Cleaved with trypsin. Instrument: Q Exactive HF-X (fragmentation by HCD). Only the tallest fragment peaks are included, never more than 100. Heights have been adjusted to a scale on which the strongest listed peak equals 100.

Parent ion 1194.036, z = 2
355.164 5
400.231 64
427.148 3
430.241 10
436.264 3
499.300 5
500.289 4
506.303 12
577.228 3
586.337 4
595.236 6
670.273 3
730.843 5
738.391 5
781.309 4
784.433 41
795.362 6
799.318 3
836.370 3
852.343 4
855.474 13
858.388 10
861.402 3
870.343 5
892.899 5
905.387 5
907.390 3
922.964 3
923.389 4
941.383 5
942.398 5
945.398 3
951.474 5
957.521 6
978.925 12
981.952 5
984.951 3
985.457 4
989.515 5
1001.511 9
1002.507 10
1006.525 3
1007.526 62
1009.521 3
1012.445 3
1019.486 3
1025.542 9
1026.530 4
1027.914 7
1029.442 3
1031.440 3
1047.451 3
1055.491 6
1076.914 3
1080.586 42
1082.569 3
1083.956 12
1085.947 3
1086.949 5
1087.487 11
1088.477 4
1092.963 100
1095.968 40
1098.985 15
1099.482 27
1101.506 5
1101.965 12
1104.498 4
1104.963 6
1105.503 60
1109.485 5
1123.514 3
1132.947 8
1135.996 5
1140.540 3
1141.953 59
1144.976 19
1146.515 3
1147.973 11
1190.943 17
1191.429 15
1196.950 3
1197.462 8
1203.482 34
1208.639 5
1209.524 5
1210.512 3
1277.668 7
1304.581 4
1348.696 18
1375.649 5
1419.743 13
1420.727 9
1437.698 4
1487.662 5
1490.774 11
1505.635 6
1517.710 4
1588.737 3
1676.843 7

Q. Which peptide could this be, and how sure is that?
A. EEEGPAGEAAAS[Phospho]QPQAPTSVPGAR (99%)

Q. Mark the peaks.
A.
| m/z | ion |
|---|---|
| 355.164 | int EGPA |
| 400.231 | y4 |
| 427.148 | b4-H2O |
| 499.300 | y5 |
| 586.337 | y6 |
| 595.236 | b6-H2O |
| 670.273 | b7 |
| 781.309 | b8-H2O |
| 784.433 | y8 |
| 799.318 | b8 |
| 852.343 | b9-H2O |
| 855.474 | y9 |
| 870.343 | b9 |
| 922.964 | y20-H3PO4²⁺ |
| 923.389 | b10-H2O |
| 941.383 | b10 |
| 951.474 | y21-H3PO4²⁺ |
| 1080.586 | y11 |
| 1208.639 | y12 |
| 1209.524 | b13-H3PO4 |
| 1277.668 | y13-H3PO4 |
| 1348.696 | y14-H3PO4 |
| 1375.649 | y13 |
| 1419.743 | y15-H3PO4 |
| 1490.774 | y16-H3PO4 |
| 1505.635 | b16-H3PO4 |
| 1517.710 | y15 |
| 1588.737 | y16 |
| 1676.843 | y18-H3PO4 |

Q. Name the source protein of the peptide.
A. DNA polymerase epsilon subunit 4 (POLE4, Q9NR33), residues 14 to 37.